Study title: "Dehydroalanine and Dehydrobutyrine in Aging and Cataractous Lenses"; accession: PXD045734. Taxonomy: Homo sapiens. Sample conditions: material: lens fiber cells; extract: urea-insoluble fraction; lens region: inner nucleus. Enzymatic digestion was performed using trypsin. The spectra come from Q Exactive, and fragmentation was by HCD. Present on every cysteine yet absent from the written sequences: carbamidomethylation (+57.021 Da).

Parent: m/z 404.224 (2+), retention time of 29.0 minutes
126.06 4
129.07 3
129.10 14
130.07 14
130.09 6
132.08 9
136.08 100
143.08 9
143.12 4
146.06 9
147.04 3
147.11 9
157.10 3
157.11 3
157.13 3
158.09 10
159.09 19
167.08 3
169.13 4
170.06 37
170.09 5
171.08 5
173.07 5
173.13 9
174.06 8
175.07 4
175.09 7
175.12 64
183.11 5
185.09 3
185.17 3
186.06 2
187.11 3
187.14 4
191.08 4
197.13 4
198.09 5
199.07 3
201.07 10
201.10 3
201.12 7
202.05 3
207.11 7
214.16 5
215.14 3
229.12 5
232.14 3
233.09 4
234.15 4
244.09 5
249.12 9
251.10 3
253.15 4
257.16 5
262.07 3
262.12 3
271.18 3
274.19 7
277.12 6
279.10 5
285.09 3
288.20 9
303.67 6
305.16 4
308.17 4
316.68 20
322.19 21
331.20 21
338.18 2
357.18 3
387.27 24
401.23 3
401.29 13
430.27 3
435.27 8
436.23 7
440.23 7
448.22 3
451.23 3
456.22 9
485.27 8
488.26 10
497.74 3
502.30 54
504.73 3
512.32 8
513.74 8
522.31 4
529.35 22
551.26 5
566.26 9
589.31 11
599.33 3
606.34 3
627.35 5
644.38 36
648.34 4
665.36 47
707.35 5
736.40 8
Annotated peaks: 175.12 y1, 274.19 y2, 387.27 y3, 502.30 y4, 665.36 y5, 736.40 y6, 143.08 b2, 157.11 y1-H2O, 158.09 y1-NH3, 257.16 y2-NH3, 485.27 y4-NH3, 648.34 y5-NH3, 136.08 imm(Y)
Best candidate: AAYN[+0.9840]LVR (0.99)
Molecular formula: C36H58N10O11; Share of listed intensity explained: 36%; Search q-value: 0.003; Protein match: Coactosin-like protein (COTL1, Q14019); Position in protein: 12-18; Residues whose order the peaks leave open: none